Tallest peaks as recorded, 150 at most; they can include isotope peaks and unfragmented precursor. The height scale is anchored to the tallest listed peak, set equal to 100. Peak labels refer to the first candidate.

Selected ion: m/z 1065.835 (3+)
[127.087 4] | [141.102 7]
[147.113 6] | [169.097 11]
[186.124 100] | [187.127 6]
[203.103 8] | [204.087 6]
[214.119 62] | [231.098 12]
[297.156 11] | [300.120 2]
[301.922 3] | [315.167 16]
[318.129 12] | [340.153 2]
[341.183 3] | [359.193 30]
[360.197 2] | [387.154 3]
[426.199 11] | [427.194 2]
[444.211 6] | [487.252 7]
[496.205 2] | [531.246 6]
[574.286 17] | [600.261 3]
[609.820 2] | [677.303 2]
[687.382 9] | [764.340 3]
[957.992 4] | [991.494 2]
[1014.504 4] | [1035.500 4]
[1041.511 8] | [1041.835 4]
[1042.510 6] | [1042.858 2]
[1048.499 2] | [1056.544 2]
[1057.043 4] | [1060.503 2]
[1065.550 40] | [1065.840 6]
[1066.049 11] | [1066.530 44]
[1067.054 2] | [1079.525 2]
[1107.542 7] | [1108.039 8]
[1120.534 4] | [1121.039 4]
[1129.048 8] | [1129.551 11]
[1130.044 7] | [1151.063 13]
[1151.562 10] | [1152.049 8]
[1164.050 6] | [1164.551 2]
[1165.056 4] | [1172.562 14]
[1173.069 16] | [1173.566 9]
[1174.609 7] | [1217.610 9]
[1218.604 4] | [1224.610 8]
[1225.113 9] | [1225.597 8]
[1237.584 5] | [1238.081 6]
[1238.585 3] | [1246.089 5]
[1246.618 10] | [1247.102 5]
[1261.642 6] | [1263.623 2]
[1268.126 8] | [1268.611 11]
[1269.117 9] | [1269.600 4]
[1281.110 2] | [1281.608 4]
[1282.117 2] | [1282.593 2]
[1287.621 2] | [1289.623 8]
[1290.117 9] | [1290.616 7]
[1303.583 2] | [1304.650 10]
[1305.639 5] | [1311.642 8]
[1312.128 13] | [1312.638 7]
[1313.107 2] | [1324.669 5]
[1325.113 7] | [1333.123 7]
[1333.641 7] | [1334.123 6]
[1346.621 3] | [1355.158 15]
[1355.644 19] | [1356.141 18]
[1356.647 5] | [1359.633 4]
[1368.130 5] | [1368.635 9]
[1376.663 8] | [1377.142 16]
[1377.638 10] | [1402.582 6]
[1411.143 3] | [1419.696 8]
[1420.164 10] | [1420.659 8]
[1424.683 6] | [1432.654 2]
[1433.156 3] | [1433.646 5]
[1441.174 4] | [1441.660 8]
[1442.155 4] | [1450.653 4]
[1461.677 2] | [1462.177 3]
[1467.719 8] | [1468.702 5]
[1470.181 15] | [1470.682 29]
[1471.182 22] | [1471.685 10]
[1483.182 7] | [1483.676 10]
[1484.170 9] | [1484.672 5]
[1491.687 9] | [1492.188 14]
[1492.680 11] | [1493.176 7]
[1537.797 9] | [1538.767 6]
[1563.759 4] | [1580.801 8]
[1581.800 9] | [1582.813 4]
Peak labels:
- 141.102: AP-CO internal
- 147.113: y1
- 169.097: AP internal
- 186.124: a2
- 187.127: a2 isotope
- 203.103: TE-CO internal
- 214.119: b2
- 231.098: TE internal
- 297.156: b3-H2O
- 300.120: TES-H2O internal
- 315.167: b3
- 318.129: TES internal
- 341.183: y3-H2O
- 359.193: y3
- 360.197: y3 isotope
- 426.199: b4-H2O
- 444.211: b4
- 487.252: y5
- 531.246: b5
- 574.286: y6
- 600.261: b6-H2O
- 1014.504: y18 2+
- 1065.840: precursor 3+
- 1120.534: y21-NH3 2+
- 1121.039: y21-NH3 2+ isotope
- 1129.048: y21 2+
- 1129.551: y21 2+ isotope
- 1130.044: y21 2+ 2nd isotope
- 1164.050: y22-NH3 2+
- 1164.551: y22-NH3 2+ isotope
- 1165.056: y22-NH3 2+ 2nd isotope
- 1172.562: y22 2+
- 1173.069: y22 2+ isotope
- 1173.566: y22 2+ 2nd isotope
- 1217.610: y11
- 1218.604: y11 isotope
- 1237.584: y23-NH3 2+
- 1238.081: y23-NH3 2+ isotope
- 1238.585: y23-NH3 2+ 2nd isotope
- 1246.089: y23 2+
- 1281.110: y24-NH3 2+
- 1281.608: y24-NH3 2+ isotope
- 1282.117: y24-NH3 2+ 2nd isotope
- 1287.621: y12-NH3
- 1289.623: y24 2+
- 1290.117: y24 2+ isotope
- 1290.616: y24 2+ 2nd isotope
- 1304.650: y12
- 1333.123: y25 2+
- 1346.621: b25-NH3 2+
- 1368.130: y26-NH3 2+
- 1368.635: y26-NH3 2+ isotope
- 1376.663: y26 2+
- 1432.654: y27-NH3 2+
- 1433.156: y27-NH3 2+ isotope
- 1433.646: y27-NH3 2+ 2nd isotope
- 1441.174: y27 2+
- 1467.719: y13
- 1483.182: y28-NH3 2+
- 1483.676: y28-NH3 2+ isotope
- 1484.170: y28-NH3 2+ 2nd isotope
- 1484.672: y28-NH3 2+ 3rd isotope
- 1491.687: y28 2+
- 1492.188: y28 2+ isotope
- 1492.680: y28 2+ 2nd isotope
- 1493.176: y28 2+ 3rd isotope
- 1563.759: y14-NH3
- 1580.801: y14
- 1581.800: y14 isotope
- 1582.813: y14 2nd isotope
Sequences that fit:
  NVTESSSFSGGDNPHVLYSPEFR(+0.98)ISGAPDK [35%]
Measured neutral mass: 3194.483 Da

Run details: Sample species: Mus musculus. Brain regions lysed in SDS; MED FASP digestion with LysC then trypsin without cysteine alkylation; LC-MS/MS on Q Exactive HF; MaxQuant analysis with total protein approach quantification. The sample: strain: C57BL/10J; extract: SDS lysate, MED FASP LysC and trypsin digest. Peptides were generated by digestion with trypsin. Data were collected with HCD fragmentation on Q Exactive HF.